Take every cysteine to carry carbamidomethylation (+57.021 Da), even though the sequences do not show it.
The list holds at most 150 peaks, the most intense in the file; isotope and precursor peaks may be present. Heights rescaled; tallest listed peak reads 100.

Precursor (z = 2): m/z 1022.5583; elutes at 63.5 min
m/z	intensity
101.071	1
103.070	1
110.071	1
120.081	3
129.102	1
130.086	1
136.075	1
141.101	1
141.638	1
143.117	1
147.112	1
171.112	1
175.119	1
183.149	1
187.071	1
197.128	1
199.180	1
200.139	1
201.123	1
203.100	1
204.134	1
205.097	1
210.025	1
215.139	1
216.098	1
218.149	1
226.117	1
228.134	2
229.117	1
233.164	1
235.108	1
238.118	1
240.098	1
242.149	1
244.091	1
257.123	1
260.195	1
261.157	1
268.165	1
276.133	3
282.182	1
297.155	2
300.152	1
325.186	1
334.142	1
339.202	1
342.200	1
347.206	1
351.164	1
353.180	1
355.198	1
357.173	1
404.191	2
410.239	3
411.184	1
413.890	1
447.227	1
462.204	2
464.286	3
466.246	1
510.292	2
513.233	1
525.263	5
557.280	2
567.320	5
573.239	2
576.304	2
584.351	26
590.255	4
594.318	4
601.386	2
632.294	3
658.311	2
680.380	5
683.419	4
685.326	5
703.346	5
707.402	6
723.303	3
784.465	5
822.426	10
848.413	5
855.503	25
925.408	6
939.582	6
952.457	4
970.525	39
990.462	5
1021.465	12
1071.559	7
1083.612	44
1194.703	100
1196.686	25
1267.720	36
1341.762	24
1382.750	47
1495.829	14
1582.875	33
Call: VAGFSSLDALIDATVPQAIR
Assignment confidence: 99%
Theoretical neutral mass: 2043.1001 Da
Intensity explained: 50%
Cleavages seen: 13 of 19
Source protein: Glycine cleavage system P-protein N-terminal domain-containing protein (PPAR00522_LOCUS19934, A0A7S0VS26)
Residues: 123-142
Neutral mass: 2043.102 Da
Ions assigned: Imm-Q at 101.071; Imm-F at 120.081; a2 at 143.117; b2 at 171.112; y1 at 175.119; internal-DA at 187.071; internal-VP at 197.128; a3 at 200.139; internal-SL at 201.123; internal-GF at 205.097; internal-PQ at 226.117; b3 at 228.134; internal-LD at 229.117; internal-FS at 235.108; internal-AGF at 276.133; internal-PQA at 297.155; internal-LDA at 300.152; internal-VPQ at 325.186; internal-LID at 342.200; internal-PQAI at 410.239; y5-NH3 at 567.320; y5 at 584.351; y6 at 683.419; y7 at 784.465; b9 at 848.413; y8 at 855.503; y9 at 970.525; y10 at 1083.612; y11 at 1196.686; y13 at 1382.750; y14 at 1495.829; y15 at 1582.875

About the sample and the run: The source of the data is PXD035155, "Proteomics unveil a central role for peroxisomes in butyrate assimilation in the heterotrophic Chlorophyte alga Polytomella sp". Source organism: Polytomella sp. SAG 198.80. The sample: strain: SAG 198.80; material: cells; medium: HBP medium with butyrate (1 gC/L); time: exponential growth phase. The enzyme used for digestion was trypsin. Instrument = Q Exactive HF.